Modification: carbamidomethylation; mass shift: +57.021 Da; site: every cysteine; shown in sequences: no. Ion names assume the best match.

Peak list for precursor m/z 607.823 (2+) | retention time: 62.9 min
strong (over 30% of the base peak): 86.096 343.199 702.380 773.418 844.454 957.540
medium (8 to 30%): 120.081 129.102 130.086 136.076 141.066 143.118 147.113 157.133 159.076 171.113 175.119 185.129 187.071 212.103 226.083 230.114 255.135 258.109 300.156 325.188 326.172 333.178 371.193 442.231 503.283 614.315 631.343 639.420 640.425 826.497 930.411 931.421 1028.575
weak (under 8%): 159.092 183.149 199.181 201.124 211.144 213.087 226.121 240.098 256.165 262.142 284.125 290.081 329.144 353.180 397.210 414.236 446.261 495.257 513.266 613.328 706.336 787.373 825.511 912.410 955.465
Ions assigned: y1 +K (147.113), y2 +D (262.142), y3 +A (333.178), y4 +L (446.261), y5 +G (503.283), y6 +Q (631.343), y7 +A (702.380), y8 +A (773.418), y9 +A (844.454), y10 +L (957.540), y11 +A (1028.575), b2 +AN[+0.9840] (187.071), b3 +A (258.109), b4 +L (371.193), b5 +A (442.231), b6 +A (513.266), y1-H2O (129.102), y1-NH3 (130.086), y6-H2O (613.328), y6-NH3 (614.315), b3-H2O (240.098), b4-H2O (353.180), b6-H2O (495.257), a2 (159.076), a3 (230.114), a4 (343.199), a5 (414.236), internal GL-CO (143.118), internal AL-CO (157.133), internal GL (171.113), internal AL (185.129), internal ALA (256.165), internal N[+0.9840]AL (300.156), immonium L/I (86.096)
Rank 1: AN[+0.9840]ALAAAQGLADK (98%)
Elemental formula: C51H87N15O19 | Calculated mass: 1213.6303 Da | Intensity explained: 68% | Bond coverage: 11 of 12 | Protein's organism: Pisum sativum | Neutral mass: 1213.631 Da

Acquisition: Source organism: Lathyrus oleraceus. Sample details: material: chloroplast membrane fraction; extract: sucrose gradient membrane fraction, in-gel tryptic digest. Digestion enzyme: trypsin. The instrument was Orbitrap Eclipse.